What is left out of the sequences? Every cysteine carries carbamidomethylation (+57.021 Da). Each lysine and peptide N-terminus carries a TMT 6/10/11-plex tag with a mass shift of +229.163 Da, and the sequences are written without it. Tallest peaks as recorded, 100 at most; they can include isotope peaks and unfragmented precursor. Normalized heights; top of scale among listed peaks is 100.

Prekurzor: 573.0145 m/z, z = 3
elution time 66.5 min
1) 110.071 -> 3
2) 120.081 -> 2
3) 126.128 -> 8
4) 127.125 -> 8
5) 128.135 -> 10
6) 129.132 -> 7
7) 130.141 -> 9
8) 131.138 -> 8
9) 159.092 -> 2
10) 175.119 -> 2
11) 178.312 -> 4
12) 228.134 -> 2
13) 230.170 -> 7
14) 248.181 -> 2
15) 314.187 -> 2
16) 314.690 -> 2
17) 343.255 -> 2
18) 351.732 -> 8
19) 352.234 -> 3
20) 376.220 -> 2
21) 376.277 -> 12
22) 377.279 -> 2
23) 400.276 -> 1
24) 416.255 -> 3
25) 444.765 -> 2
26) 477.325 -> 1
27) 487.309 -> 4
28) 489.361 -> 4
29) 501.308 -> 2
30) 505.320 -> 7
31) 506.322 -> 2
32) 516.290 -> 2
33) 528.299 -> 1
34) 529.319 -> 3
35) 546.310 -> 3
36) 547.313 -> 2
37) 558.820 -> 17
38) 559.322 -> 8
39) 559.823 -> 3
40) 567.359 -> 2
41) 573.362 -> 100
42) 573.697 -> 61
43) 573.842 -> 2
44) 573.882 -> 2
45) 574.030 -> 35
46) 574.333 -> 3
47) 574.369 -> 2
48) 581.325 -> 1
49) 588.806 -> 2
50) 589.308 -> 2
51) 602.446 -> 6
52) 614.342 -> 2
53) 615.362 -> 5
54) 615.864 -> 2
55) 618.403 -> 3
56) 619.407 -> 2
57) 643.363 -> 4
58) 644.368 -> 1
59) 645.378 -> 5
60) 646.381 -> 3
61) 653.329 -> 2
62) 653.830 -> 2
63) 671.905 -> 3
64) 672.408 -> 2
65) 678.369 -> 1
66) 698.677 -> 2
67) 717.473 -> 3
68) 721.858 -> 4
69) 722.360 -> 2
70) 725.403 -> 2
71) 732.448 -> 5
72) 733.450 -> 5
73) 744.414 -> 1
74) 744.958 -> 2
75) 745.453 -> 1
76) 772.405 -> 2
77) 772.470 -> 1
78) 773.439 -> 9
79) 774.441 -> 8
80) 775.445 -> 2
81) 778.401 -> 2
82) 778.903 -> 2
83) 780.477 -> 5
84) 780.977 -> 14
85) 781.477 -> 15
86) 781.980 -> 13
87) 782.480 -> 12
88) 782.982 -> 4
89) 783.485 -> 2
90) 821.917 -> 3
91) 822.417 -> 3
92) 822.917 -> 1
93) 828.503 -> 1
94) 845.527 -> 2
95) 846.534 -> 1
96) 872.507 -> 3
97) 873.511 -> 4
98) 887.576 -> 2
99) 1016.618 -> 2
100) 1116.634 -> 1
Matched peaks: 126.128 tag reporter | 127.125 tag reporter | 128.135 tag reporter | 129.132 tag reporter | 130.141 tag reporter | 131.138 tag reporter | 230.170 tag ion | 376.277 y1 | 377.279 y1 isotope | 487.309 y2-H2O | 505.320 y2 | 506.322 y2 isotope | 528.299 b3-H2O | 546.310 b3 | 547.313 b3 isotope | 618.403 y3 | 619.407 y3 isotope | 645.378 b4 | 646.381 b4 isotope | 732.448 y4 | 733.450 y4 isotope | 773.439 b5 | 774.441 b5 isotope | 775.445 b5 2nd isotope | 828.503 y5-NH3 | 845.527 y5 | 846.534 y5 isotope | 872.507 b6
Peptide candidates:
1) QSTVQVLNIEK (prob. 99%)
Calculated monoisotopic mass: 1716.0187 Da
Matched intensity: 24%
Bond coverage: 8 of 10
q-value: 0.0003
Neutral mass: 1716.022 Da
Stretches of unproven order: Q1-T3
Another precursor seems to contribute: KDEGIDLLK, charge 3, m/z 573.36; its peaks: 489.361 y2 | 602.446 y3 | 717.473 y4 | 887.576 y6 | 1016.618 y7 | 1116.634 b6

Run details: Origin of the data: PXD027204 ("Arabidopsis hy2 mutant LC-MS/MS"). Organism(s): Arabidopsis thaliana. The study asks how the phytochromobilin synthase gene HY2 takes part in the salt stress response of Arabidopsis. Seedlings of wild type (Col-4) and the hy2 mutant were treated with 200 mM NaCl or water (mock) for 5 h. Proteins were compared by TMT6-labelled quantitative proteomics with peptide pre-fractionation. Experimental condition: strain: Col-4; material: seedlings; genotype: wild type; medium: half-strength Murashige and Skoog, 1% sucrose, agar; fraction: 5. The digestion used trypsin. Tandem mass spectra were obtained on Orbitrap Fusion Lumos by means of HCD fragmentation.